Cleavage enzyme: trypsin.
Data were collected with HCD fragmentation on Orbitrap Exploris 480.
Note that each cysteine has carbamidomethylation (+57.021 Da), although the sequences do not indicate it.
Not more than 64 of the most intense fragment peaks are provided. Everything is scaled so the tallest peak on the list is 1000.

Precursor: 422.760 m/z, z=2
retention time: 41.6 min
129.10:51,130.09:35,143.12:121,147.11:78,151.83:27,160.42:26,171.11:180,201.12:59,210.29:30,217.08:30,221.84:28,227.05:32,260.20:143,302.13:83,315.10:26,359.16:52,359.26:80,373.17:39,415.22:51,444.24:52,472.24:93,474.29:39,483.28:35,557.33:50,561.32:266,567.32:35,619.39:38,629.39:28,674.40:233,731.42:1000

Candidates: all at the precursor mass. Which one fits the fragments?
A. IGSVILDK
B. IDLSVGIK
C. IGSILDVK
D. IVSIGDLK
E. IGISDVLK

E = IGISDVLK.

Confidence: 99%
Peak assignments: y7 at 731.42, y5 at 561.32, y6 at 674.40, b2 at 171.11, y2 at 260.20, a2 at 143.12, SDV internal at 302.13, y3 at 359.26, y1 at 147.11, IS internal at 201.12, ISDV internal at 415.22, y1-H2O at 129.10, y4 at 474.29, b6-H2O at 567.32, y1-NH3 at 130.09